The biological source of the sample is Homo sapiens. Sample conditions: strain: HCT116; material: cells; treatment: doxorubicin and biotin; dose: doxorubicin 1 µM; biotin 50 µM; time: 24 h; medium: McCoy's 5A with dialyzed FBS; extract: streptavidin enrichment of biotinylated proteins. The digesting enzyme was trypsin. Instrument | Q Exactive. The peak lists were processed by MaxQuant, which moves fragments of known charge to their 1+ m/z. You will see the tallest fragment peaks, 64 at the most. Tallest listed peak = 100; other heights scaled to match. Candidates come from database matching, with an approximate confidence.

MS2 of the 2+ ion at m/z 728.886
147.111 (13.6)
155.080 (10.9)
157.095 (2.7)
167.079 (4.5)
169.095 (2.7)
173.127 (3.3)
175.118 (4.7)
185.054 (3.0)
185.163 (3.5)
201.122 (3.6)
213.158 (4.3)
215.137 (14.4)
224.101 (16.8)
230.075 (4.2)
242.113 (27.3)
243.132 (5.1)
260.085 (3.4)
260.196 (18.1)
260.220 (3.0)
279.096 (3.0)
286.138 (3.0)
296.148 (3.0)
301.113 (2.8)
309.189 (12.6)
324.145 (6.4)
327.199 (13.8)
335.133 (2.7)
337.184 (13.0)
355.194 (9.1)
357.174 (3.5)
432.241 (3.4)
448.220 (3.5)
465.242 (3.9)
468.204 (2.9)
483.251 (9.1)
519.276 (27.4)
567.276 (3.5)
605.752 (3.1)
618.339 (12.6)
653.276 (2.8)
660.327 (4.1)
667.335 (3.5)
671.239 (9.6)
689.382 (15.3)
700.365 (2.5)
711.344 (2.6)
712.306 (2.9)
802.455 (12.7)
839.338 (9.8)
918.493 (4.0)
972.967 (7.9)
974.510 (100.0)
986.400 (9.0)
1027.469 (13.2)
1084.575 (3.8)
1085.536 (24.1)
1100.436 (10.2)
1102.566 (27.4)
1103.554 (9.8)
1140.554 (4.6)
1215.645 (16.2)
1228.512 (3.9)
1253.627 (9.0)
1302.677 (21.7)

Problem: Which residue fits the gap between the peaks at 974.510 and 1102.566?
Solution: The observed gap, 128.056, agrees with the residue mass of glutamine (Q), 128.059.

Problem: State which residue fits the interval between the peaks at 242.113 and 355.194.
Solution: That is a gap of 113.081, so it matches leucine or isoleucine (L/I) (residue mass 113.084).

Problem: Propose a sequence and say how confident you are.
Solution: GPSLQGDLAVSGDIK
Probability correct: 99%

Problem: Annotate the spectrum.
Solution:
147.111 → y1
260.196 → y2
432.241 → y4
519.276 → y5
618.339 → y6
689.382 → y7
802.455 → y8
974.510 → y10
1102.566 → y11
1215.645 → y12
1302.677 → y13
700.365 → y14^2
155.080 → b2
242.113 → b3
355.194 → b4
483.251 → b5
1085.536 → y11-NH3
224.101 → b3-H2O
337.184 → b4-H2O
465.242 → b5-H2O
327.199 → a4
173.127 → int. SL-CO
201.122 → int. SL
260.085 → int. SGD
286.138 → int. GDL
301.113 → int. QGD
357.174 → int. GDLA